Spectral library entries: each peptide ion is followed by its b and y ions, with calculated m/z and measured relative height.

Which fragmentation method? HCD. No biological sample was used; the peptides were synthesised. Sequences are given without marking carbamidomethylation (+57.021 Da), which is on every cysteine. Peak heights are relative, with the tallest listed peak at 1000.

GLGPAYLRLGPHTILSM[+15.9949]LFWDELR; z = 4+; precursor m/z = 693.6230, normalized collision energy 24
m=171.1128 h=50 = b2
m=175.1190 h=30 = y1
m=228.1343 h=30 = b3
m=288.2030 h=50 = y2
m=359.6796 h=100 = y5++
m=417.2456 h=70 = y3
m=433.2138 h=110 = y6++
m=489.7558 h=30 = y7++
m=532.2725 h=320 = y4
m=598.6625 h=40 = b17+++
m=636.3572 h=30 = b18+++
m=685.3801 h=40 = b19+++
m=718.3519 h=1000 = y5
m=723.9144 h=30 = b14++
m=738.4015 h=10 = y18+++
m=747.4065 h=60 = b20+++
m=780.4565 h=80 = b15++
m=823.9725 h=90 = b16++
m=848.7859 h=10 = y21+++
m=865.4203 h=290 = y6
m=867.7930 h=150 = y22+++
m=897.4902 h=550 = b17++
m=954.0322 h=520 = b18++
m=978.5043 h=80 = y7
m=1027.5664 h=140 = b19++

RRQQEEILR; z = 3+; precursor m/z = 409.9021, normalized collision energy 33
m=157.1084 h=60 = b2++
m=175.1190 h=770 = y1
m=221.1377 h=50 = b3++
m=265.6685 h=70 = y4++
m=288.2030 h=300 = y2
m=313.2095 h=50 = b2
m=349.6883 h=130 = b5++
m=401.2871 h=350 = y3
m=414.2096 h=710 = b6++
m=441.2681 h=130 = b3
m=470.7516 h=250 = b7++
m=527.2936 h=130 = b8++
m=530.3297 h=1000 = y4
m=536.2989 h=190 = y8++
m=659.3723 h=180 = y5
m=787.4308 h=70 = y6
m=915.4894 h=60 = y7

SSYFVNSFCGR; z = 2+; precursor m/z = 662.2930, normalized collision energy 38
m=175.0713 h=80 = b2
m=175.1190 h=120 = y1
m=232.1404 h=110 = y2
m=338.1347 h=230 = b3
m=392.1711 h=140 = y3
m=485.2031 h=40 = b4
m=539.2395 h=200 = y4
m=626.2715 h=350 = y5
m=740.3145 h=1000 = y6
m=839.3829 h=770 = y7
m=986.4512 h=450 = y8
m=1149.5146 h=70 = y9

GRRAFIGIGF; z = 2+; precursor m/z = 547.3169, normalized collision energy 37
m=166.0863 h=1000 = y1
m=214.1299 h=22 = b2
m=223.1077 h=607 = y2
m=294.6719 h=79 = b5++
m=336.1918 h=22 = y3
m=351.2139 h=56 = b6++
m=370.2310 h=34 = b3
m=379.7246 h=506 = b7++
m=436.2667 h=112 = b8++
m=441.2681 h=22 = b4
m=464.7774 h=157 = b9++
m=588.3365 h=34 = b5
m=758.4420 h=180 = b7
m=880.5040 h=79 = y8
m=928.5475 h=22 = b9

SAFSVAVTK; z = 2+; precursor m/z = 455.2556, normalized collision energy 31
m=147.1128 h=213 = y1
m=159.0764 h=553 = b2
m=248.1605 h=479 = y2
m=306.1448 h=85 = b3
m=347.2289 h=255 = y3
m=376.2211 h=117 = y7++
m=393.1768 h=11 = b4
m=418.2660 h=404 = y4
m=517.3344 h=415 = y5
m=604.3665 h=1000 = y6
m=751.4349 h=840 = y7
m=822.4720 h=43 = y8